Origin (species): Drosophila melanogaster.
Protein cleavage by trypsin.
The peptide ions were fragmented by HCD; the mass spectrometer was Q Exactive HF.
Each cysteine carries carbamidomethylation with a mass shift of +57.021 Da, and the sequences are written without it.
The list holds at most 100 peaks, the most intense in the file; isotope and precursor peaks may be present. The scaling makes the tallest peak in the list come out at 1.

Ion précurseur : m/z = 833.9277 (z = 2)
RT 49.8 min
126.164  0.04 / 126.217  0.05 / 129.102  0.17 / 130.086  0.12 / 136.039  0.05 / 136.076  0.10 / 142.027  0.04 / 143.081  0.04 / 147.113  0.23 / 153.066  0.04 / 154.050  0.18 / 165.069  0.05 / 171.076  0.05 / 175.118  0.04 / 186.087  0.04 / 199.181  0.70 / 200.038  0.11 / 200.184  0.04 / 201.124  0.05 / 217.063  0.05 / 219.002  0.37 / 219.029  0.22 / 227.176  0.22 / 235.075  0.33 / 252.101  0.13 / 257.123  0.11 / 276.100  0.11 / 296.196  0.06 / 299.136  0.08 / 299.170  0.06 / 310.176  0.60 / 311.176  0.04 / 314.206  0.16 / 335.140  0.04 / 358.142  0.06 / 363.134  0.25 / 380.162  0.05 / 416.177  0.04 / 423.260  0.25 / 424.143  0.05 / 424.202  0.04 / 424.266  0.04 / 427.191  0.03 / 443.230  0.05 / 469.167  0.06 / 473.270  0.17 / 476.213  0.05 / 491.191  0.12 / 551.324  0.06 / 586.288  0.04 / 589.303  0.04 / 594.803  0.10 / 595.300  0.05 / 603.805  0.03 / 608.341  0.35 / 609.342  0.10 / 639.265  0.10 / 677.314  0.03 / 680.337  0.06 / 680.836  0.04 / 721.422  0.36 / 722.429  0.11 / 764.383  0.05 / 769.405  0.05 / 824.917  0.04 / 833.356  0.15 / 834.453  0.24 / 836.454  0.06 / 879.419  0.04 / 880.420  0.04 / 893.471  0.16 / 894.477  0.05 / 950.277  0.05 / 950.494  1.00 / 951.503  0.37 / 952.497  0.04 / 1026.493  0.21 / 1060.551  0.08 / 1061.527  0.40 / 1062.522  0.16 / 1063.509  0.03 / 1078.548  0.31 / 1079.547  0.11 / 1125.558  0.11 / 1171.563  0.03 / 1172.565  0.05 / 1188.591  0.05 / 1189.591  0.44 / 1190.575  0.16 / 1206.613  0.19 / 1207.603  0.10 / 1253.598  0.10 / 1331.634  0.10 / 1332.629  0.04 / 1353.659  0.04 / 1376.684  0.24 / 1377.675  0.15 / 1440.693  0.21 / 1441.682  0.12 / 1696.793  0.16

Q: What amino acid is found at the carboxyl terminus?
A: The residue is lysine (K).

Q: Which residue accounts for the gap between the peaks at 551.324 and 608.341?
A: Measured gap 57.017 versus residue mass 57.021: a match to glycine (G).

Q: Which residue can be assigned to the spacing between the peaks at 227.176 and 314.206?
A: That is a gap of 87.030, so it matches serine (S) (residue mass 87.032).

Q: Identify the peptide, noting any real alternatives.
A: IISM(ox)QQGGDLGQIYK (confident)

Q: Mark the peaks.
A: y9 (950.494), a2 (199.181), y2 (310.176), y11-NH3 (1189.591), y10-NH3 (1061.527), y9 13C (951.503), y6 (721.422), y5 (608.341), internal SM(ox) (235.075), y10 (1078.548), internal SM(ox)Q (363.134), y3 (423.260), y13-CH4SO (1376.684), y1 (147.113), b2 (227.176), y13 (1440.693), y11 (1206.613), y1-H2O (129.102), b3 (314.206), y10-NH3 13C (1062.522), y8 (893.471), y1-NH3 (130.086), internal SM(ox)QQ (491.191), y6 13C (722.429), internal QQ (257.123), y10 13C (1079.547), internal M(ox)Q (276.100), y11-H2O++ (594.803), y5 13C (609.342), imm Y (136.076), y10-H2O (1060.551), y7 (836.454), internal LGQ (299.170), b3-H2O (296.196), y4 (551.324), internal IS (201.124), y11-H2O++ 13C (595.300), b4-H2O (443.230), internal SM(ox)-H2O (217.063), y11-H2O (1188.591), y8 13C (894.477), precursor-H2O++ (824.917), b5 (589.303), a2 13C (200.184), y3 13C (424.266), internal QG (186.087), y12 (1353.659), y12++ (677.314), y11++ (603.805)

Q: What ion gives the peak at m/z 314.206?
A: The peak at m/z 314.206 is assigned to b3, which represents the first 3 residues (IIS), charge 1+.

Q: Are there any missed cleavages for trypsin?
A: No.

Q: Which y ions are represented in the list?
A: y1, y2, y3, y4, y5, y6, y7, y8, y9, y10, y11, y12 and y13.